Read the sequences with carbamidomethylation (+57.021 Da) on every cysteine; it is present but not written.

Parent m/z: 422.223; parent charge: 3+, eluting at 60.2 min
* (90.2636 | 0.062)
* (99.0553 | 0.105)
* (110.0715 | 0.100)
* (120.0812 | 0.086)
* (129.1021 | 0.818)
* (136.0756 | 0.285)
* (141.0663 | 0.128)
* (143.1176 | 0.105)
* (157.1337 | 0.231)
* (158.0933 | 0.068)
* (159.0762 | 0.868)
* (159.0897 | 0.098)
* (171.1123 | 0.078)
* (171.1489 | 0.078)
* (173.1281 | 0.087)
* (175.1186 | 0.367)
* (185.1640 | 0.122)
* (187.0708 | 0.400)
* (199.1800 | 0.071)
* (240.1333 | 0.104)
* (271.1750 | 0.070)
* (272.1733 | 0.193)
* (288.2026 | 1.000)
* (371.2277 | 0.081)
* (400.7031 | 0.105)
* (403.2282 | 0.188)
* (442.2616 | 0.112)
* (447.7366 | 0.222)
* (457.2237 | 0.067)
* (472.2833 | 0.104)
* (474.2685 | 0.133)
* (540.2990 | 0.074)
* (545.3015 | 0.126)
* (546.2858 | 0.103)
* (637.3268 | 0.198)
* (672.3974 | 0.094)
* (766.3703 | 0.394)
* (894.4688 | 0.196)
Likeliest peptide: DAAIKEYADLR (99%)
Modified residues: none; Elemental formula: C55H89N15O19; Theoretical neutral mass: 1263.6459 Da; Matched intensity: 59%; Bond coverage: 8 of 10; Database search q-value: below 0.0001; Source protein: Proline--tRNA ligase (proS, A0ABN3Z888); Position in protein: 375-385
Labelled peaks: 288.2026 [y2] | 159.0762 [a2] | 187.0708 [b2] | 766.3703 [y6] | 175.1186 [y1] | 136.0756 [imm Y] | 447.7366 [y7++] | 637.3268 [y5] | 894.4688 [y7] | 403.2282 [y3] | 474.2685 [y4] | 442.2616 [internal-AIKE] | 371.2277 [internal-IKE] | 271.1750 [y2-NH3] | 158.0933 [y1-NH3]

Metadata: Species of origin: Bacillus atrophaeus ATCC 9372. Conditions of this sample: strain: ATCC 9372; material: spores; extract: SDS-PAGE single band, trypsin digest. The sample was digested using trypsin. Acquisition instrument: Q Exactive HF.